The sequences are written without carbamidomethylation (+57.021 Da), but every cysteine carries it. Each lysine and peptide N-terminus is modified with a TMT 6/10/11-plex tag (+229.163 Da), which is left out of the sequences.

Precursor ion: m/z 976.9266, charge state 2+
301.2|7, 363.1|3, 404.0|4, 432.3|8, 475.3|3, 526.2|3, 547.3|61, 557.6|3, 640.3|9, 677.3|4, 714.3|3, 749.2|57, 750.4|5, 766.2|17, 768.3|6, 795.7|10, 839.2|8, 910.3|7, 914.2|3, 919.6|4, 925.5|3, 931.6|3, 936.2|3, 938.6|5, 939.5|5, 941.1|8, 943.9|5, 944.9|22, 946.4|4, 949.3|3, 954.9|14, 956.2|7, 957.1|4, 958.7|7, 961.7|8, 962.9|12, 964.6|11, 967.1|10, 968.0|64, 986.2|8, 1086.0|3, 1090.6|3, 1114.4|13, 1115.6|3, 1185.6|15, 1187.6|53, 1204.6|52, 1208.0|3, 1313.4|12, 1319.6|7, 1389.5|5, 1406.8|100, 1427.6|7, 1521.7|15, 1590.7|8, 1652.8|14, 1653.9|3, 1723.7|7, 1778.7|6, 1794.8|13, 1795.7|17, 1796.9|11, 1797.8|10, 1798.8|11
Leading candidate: AMDSDW(diox)FAQNYMGR
P(correct): 90%
Modified residues: dioxidation on W6
Chemical formula: C81[13C]4H122N21[15N]O27S2
Calculated mass: 1951.8396 Da
Backbone bonds with an ion: 12 of 13
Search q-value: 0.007
Source protein: Trifunctional enzyme subunit beta, mitochondrial (Hadhb, Q99JY0)
Observed mass: 1951.839 Da
Stretches of unproven order: M12-G13
Peak labels:
301.2|7 = b1, 363.1|3 = y3, 404.0|4 = n/a, 432.3|8 = b2, 475.3|3 = n/a, 526.2|3 = y4, 547.3|61 = b3, 557.6|3 = n/a, 640.3|9 = y5, 677.3|4 = n/a, 714.3|3 = n/a, 749.2|57 = b5, 750.4|5 = n/a, 766.2|17 = n/a, 768.3|6 = y6, 795.7|10 = n/a, 839.2|8 = y7, 910.3|7 = n/a, 914.2|3 = n/a, 919.6|4 = n/a, 925.5|3 = n/a, 931.6|3 = n/a, 936.2|3 = n/a, 938.6|5 = n/a, 939.5|5 = n/a, 941.1|8 = n/a, 943.9|5 = n/a, 944.9|22 = n/a, 946.4|4 = n/a, 949.3|3 = b6-H2O, 954.9|14 = n/a, 956.2|7 = n/a, 957.1|4 = n/a, 958.7|7 = n/a, 961.7|8 = n/a, 962.9|12 = n/a, 964.6|11 = n/a, 967.1|10 = b6, 968.0|64 = p-H2O++, 986.2|8 = n/a, 1086.0|3 = n/a, 1090.6|3 = n/a, 1114.4|13 = b7, 1115.6|3 = n/a, 1185.6|15 = b8, 1187.6|53 = n/a, 1204.6|52 = y9, 1208.0|3 = n/a, 1313.4|12 = b9, 1319.6|7 = y10, 1389.5|5 = y11-NH3, 1406.8|100 = y11, 1427.6|7 = b10, 1521.7|15 = y12, 1590.7|8 = b11, 1652.8|14 = y13, 1653.9|3 = y13 13C, 1723.7|7 = n/a, 1778.7|6 = b13, 1794.8|13 = n/a, 1795.7|17 = n/a, 1796.9|11 = n/a, 1797.8|10 = n/a, 1798.8|11 = n/a

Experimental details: This sample is of Mus musculus origin. Sample details: material: liver; strain: Collaborative Cross inbred strains (mixed); mixed: 10 Collaborative Cross mice of both sexes plus pooled reference channel. The digest was prepared with trypsin. The instrument was Orbitrap Fusion Lumos, and the fragmentation method was CID. Low-resolution MS/MS; allow 0.5 m/z on fragment masses.